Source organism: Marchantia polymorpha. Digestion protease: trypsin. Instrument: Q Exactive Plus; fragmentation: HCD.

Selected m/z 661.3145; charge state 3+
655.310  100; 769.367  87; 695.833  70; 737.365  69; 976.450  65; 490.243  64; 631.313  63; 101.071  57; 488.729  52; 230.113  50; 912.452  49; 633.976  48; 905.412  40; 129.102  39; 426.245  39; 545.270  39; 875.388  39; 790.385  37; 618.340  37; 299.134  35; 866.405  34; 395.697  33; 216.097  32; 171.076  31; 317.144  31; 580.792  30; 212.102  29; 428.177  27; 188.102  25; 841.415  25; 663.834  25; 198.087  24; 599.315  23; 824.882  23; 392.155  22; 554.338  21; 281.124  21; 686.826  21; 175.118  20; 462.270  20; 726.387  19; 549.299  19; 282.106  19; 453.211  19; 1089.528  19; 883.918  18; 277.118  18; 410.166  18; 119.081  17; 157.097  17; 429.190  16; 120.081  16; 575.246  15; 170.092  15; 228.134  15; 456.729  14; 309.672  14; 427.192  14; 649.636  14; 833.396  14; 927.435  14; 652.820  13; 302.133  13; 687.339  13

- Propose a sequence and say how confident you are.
  QSTQFETAIADGDKPAM(+15.99)R (firm)

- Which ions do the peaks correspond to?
  y1+ at 175.118; y4+ at 490.243; y5+ at 618.340; y5++ at 309.672; y7+ at 790.385; y7++ at 395.697; y8+ at 905.412; y8++ at 453.211; y9+ at 976.450; y9++ at 488.729; y10+ at 1089.528; y10++ at 545.270; y11++ at 580.792; y12++ at 631.313; y13++ at 695.833; y14++ at 769.367; y15++ at 833.396; y16++ at 883.918; y17++ at 927.435; b2+ at 216.097; b3+ at 317.144; y4-CH4SO+ at 426.245; y5-CH4SO+ at 554.338; y7-CH4SO+ at 726.387; y8-CH4SO+ at 841.415; y9-CH4SO+ at 912.452; y9-CH4SO++ at 456.729; y12-CH4SO++ at 599.315; y13-CH4SO++ at 663.834; y13-H2O++ at 686.826; y14-CH4SO++ at 737.365; y15-NH3++ at 824.882; b2-H2O+ at 198.087; b3-H2O+ at 299.134; b4-H2O+ at 427.192; b4-NH3+ at 428.177; b5-NH3+ at 575.246; b8-H2O+ at 875.388; a1+ at 101.071; a2+ at 188.102; prec-H2O+++ at 655.310; internal TQ-H2O at 212.102; internal TQ at 230.113; internal FE at 277.118; internal ETA at 302.133; imm. F at 120.081

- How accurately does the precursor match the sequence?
  The calculated m/z comes out at 661.3143, for an error of +0.3 ppm.

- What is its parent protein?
  Sec16 Sec23-binding domain-containing protein (AXG93_4259s1040, A0A176WS05), residues 457 to 474; number of other genes with the same peptide: 1.

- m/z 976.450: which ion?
  Peak m/z 976.450 -> y9+: the last 9 residues (ADGDKPAMR), charge 1+.

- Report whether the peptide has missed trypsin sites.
  No missed cleavages.